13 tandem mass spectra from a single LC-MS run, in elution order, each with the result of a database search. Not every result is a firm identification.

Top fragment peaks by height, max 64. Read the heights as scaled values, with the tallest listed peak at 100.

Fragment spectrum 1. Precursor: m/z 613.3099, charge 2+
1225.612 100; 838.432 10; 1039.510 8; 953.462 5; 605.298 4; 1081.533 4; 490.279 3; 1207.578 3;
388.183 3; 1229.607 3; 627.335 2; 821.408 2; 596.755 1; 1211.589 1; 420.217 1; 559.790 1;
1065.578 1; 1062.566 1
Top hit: SGKDPNHFRPA [confident]
Marked peaks:
388.183	b4
490.279	y4
627.335	y5
821.408	y7-NH3
838.432	y7
953.462	y8
1039.510	b9
1225.612	parent

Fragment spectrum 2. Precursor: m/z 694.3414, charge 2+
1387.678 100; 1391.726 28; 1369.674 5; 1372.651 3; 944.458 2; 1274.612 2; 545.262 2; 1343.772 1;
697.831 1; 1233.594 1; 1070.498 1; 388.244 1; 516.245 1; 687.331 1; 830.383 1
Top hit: LWGSPAASDDGRR [fairly confident]
Marked peaks:
388.244	y3
516.245	y10++
830.383	y8-NH3
944.458	y9
1070.498	y11-H2O
1274.612	y12
1387.678	parent

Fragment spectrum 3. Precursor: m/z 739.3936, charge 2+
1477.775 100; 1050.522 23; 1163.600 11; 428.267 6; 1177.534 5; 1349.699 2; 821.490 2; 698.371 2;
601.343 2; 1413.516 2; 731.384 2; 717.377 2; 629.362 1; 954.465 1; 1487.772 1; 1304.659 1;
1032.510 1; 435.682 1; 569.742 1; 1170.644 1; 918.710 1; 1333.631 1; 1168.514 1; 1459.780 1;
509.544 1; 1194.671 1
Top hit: KWLPSSSPVTGYR [leaning]
Marked peaks:
428.267	b3
1032.510	y10-H2O
1050.522	y10
1163.600	y11
1349.699	y12
1477.775	parent

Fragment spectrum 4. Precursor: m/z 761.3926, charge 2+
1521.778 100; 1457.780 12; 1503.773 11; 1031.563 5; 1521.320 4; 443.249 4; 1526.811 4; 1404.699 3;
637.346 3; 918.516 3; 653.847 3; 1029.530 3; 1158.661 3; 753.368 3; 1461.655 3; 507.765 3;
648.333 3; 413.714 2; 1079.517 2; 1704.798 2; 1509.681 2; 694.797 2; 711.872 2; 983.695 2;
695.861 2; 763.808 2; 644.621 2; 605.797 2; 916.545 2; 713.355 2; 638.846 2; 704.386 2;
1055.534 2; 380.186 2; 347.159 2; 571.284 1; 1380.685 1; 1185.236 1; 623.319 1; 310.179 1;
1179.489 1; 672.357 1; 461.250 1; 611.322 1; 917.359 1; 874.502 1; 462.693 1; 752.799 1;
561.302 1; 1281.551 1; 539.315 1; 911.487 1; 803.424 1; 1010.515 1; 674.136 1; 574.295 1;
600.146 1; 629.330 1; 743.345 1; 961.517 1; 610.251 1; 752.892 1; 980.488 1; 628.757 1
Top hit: M[Oxidation]TDKNFLGRPVEV [tentative]
Marked peaks:
443.249	y4
629.330	b11-H2O++
637.346	y11++
1079.517	b9
1158.661	y10
1404.699	b12
1521.778	parent

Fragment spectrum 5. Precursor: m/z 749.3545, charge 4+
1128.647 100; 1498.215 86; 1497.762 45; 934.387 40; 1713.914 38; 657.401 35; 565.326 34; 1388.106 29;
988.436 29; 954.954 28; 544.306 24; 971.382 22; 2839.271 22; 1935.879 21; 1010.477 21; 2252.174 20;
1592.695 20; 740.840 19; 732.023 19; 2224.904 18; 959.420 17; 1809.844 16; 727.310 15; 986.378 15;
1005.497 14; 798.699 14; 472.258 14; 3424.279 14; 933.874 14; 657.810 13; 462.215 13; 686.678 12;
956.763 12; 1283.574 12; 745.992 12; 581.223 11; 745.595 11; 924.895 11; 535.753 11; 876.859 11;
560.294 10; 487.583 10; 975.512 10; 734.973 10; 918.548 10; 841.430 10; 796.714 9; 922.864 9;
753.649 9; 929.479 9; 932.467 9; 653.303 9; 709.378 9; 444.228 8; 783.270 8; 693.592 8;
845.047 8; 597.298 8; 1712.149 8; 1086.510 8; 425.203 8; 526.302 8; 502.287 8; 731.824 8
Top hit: KEEYGHNEVVEYDC[Carbamidomethyl]NPNFIIN[Deamidated]GPKK [fairly confident]
Marked peaks:
472.258	int(PNFI)
544.306	y5
657.401	y6
657.810	b11++
727.310	b6-NH3
796.714	y20+++
876.859	b14++
924.895	b15-H2O++
933.874	b15++
954.954	y16++
1128.647	y10
1283.574	b21++
1592.695	b13
1809.844	y15
2224.904	b18

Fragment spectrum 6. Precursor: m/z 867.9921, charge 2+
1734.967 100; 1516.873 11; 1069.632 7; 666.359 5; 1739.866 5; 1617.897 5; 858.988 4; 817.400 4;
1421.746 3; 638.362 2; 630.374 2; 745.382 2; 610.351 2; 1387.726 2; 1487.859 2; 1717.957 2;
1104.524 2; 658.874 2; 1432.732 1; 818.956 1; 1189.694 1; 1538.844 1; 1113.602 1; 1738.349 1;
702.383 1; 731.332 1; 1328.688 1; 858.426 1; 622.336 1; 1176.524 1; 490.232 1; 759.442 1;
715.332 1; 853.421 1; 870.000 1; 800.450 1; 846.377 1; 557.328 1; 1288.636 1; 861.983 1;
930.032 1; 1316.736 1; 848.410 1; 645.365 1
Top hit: LSINTHPSQKPLSITV [leaning]
Marked peaks:
638.362	a6
645.365	y12-H2O++
658.874	b12++
666.359	b6
702.383	b13++
800.450	b15-H2O++
858.988	parent-H2O++
1069.632	y10
1316.736	b12
1516.873	b14
1617.897	b15

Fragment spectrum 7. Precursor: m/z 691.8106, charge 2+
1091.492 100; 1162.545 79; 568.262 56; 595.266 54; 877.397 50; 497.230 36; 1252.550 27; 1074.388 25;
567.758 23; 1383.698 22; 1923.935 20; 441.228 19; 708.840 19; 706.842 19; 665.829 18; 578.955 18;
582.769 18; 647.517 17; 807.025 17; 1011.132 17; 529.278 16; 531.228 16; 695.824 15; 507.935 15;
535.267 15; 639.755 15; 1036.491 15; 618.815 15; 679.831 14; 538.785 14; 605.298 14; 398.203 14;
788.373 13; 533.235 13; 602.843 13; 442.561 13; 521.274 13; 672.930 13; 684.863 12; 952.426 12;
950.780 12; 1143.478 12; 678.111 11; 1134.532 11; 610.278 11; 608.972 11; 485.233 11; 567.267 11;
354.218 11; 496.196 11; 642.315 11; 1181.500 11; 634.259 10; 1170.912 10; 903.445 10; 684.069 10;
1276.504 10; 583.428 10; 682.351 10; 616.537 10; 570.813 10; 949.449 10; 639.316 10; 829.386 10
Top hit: DWHGVPGQVDAAM [leaning]
Marked peaks:
496.196	b4
567.267	a5
595.266	b5
788.373	y8
877.397	b8
1091.492	b10
1134.532	a11
1162.545	b11

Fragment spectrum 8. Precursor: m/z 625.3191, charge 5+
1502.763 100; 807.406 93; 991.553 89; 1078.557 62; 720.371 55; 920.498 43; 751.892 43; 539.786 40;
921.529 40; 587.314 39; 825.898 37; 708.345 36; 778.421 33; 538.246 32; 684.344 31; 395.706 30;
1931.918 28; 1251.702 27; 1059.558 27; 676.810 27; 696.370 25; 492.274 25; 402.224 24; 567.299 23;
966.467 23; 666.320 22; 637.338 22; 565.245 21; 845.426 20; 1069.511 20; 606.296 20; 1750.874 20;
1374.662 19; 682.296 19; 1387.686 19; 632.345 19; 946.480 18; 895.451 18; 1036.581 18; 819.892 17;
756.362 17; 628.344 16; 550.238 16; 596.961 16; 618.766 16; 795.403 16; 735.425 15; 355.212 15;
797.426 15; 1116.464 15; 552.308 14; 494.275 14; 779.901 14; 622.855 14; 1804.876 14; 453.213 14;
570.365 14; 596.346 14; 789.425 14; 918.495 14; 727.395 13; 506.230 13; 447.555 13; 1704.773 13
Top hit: KVADALT[Dehydrated]NAVAHVDDM[Oxidation]PNALSALSDLHAHK [doubtful]; else KVAD[Dehydrated]ALTNAVAHVDDM[Oxidation]PNALSALSDLHAHK [doubtful]
Marked peaks, taking the likeliest candidate:
355.212	y3
453.213	int(SDLH)
492.274	y4
539.786	y10++
587.314	b12++
628.344	b13-NH3++
720.371	y6
751.892	b15++
778.421	b8-NH3
807.406	y7
920.498	y8
966.467	b19++
1036.581	b11
1078.557	y10
1502.763	b15
1931.918	b19

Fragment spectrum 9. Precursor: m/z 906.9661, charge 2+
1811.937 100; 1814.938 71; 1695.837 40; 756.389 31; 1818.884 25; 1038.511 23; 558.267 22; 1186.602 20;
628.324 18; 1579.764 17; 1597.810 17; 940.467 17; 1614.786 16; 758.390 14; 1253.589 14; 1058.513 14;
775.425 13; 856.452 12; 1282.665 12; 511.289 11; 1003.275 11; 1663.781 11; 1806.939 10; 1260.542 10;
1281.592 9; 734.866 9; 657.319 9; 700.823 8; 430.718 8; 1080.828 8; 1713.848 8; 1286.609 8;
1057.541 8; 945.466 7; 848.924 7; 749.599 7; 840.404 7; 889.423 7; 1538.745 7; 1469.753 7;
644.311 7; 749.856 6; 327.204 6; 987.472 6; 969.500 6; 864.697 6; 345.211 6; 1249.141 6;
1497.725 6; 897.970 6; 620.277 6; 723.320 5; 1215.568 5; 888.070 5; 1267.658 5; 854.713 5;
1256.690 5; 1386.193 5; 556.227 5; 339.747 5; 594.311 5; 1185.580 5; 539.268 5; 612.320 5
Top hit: VVGGEDAKPGQFPWQVV [confident]
Marked peaks:
327.204	y3-H2O
345.211	y3
734.866	b14++
756.389	b8
758.390	y6-NH3
775.425	y6
848.924	y16-NH3++
897.970	parent-H2O++
1038.511	b11
1057.541	y9
1185.580	b12
1256.690	y11
1282.665	b13
1579.764	b15-NH3
1614.786	y15
1695.837	b16
1713.848	y16

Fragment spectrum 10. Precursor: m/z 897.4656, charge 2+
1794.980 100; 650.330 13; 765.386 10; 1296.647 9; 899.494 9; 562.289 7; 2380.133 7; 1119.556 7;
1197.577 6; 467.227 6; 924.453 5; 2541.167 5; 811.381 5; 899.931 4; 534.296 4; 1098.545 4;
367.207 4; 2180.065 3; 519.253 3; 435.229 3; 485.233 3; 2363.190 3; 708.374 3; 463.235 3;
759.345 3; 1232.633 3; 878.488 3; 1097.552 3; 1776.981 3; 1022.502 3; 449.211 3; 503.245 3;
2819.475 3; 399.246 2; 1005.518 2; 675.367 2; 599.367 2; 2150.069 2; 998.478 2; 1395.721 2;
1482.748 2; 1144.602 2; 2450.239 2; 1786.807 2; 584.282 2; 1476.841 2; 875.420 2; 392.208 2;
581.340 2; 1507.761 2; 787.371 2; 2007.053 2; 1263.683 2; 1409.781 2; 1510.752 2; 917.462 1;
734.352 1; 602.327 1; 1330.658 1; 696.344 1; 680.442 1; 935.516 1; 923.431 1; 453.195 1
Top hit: VAIDYINQNLPWGYK [fairly confident]
Marked peaks:
534.296	a5
562.289	b5
650.330	y5
675.367	b6
917.462	b8
1005.518	y8
1119.556	y9
1144.602	b10
1232.633	y10
1395.721	y11
1510.752	y12

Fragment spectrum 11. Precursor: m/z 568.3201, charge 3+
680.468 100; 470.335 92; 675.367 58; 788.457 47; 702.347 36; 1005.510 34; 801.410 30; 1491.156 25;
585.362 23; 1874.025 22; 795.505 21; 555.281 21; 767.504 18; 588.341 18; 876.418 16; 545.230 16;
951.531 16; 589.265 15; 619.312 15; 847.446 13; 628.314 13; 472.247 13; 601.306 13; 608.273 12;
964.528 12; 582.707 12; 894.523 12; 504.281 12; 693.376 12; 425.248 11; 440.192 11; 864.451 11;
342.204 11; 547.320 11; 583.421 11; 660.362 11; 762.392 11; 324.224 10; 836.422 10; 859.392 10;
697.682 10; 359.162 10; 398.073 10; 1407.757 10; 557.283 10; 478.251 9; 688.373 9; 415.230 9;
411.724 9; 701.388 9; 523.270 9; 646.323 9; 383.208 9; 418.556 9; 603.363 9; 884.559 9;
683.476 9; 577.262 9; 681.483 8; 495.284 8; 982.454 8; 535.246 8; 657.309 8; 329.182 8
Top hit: FN[Deamidated]DKLAEGFPLPLLK [fairly confident]
Marked peaks:
470.335	y4
583.421	y5
601.306	b5-H2O
619.312	b5
680.468	y6
859.392	b8-NH3
876.418	b8
884.559	y8

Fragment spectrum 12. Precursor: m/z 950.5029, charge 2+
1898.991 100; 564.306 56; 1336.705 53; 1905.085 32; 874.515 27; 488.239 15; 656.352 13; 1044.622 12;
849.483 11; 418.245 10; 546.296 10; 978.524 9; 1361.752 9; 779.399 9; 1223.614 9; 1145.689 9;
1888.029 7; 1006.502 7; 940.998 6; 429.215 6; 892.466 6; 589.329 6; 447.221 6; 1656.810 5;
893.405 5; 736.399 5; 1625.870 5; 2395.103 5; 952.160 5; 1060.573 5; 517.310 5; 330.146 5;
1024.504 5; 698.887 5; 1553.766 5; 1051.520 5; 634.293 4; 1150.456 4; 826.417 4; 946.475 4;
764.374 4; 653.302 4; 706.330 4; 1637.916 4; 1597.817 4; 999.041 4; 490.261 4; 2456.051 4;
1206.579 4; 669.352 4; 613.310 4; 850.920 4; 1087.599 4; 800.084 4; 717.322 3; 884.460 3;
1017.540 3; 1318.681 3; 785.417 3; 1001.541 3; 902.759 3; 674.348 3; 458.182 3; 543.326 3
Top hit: VFKDVFLEMNIPYSVV [fairly confident]
Marked peaks:
447.221	int(PYSV)
490.261	b4
546.296	y5-H2O
564.306	y5
589.329	b5
736.399	b6
849.483	b7
892.466	y15-NH3++
978.524	b8
1051.520	y9
1206.579	b10-NH3
1223.614	b10
1318.681	b11-H2O
1336.705	b11

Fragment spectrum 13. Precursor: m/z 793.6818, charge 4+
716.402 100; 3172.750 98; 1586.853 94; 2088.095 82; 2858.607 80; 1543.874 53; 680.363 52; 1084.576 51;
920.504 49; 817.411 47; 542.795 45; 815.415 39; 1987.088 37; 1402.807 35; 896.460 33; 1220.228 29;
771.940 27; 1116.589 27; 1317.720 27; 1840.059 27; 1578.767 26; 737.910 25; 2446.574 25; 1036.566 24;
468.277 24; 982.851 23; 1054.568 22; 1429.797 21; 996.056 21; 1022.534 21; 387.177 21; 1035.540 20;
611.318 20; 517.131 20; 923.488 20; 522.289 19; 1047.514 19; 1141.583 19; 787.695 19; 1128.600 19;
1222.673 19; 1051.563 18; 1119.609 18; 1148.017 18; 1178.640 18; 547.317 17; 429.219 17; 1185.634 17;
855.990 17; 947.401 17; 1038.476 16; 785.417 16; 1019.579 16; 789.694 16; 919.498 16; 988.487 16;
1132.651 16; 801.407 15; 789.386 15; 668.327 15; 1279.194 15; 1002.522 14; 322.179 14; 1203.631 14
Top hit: LLSHC[Carbamidomethyl]LLVTLAAHLPAEFTPAVHASLDKF [fairly confident]
Marked peaks:
522.289	y4
542.795	y10++
547.317	b15+++
680.363	y6
771.940	b14++
815.415	y15++
817.411	y7
855.990	b16++
920.504	b17++
1002.522	y19-H2O++
1019.579	b9-H2O
1084.576	y10
1119.609	b21-H2O++
1128.600	b21++
1132.651	b10-H2O
1185.634	y11
1429.797	b13
1987.088	b18
2088.095	b19

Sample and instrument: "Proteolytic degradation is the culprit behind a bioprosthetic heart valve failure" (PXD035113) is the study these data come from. Organism(s): Homo sapiens. Enzyme: trypsin. MS/MS acquired on maXis.